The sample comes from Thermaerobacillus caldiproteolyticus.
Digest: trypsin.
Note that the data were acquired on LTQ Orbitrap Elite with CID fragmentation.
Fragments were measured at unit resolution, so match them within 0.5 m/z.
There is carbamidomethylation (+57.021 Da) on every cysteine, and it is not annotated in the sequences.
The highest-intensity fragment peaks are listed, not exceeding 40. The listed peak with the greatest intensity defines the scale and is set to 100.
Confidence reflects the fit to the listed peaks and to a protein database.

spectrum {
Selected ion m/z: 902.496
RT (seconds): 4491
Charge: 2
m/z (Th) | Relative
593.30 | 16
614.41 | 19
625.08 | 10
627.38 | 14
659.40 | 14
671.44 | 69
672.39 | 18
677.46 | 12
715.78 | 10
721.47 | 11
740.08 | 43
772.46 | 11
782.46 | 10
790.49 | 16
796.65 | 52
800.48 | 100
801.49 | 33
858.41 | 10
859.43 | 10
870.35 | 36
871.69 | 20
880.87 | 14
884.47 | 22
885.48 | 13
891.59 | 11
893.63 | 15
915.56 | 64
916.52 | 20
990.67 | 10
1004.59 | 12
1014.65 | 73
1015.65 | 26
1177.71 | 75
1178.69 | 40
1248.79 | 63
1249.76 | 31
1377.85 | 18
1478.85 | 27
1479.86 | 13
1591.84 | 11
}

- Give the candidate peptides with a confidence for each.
  LVITEAYVDEGPTLKR (99%)

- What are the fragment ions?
  y5 = 614.41 | y11^2 = 625.08 | b6 = 627.38 | y6 = 671.44 | y6 iso1 = 672.39 | y13^2 = 740.08 | b7-H2O = 772.46 | y7-H2O = 782.46 | b7 = 790.49 | y14^2 = 796.65 | y7 = 800.48 | y7 iso1 = 801.49 | p-H2O^2 = 893.63 | y8 = 915.56 | y8 iso1 = 916.52 | b9 = 1004.59 | y9 = 1014.65 | y9 iso1 = 1015.65 | y10 = 1177.71 | y10 iso1 = 1178.69 | y11 = 1248.79 | y11 iso1 = 1249.76 | y12 = 1377.85 | y13 = 1478.85 | y13 iso1 = 1479.86 | y14 = 1591.84

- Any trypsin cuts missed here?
  After K15; 1 in total.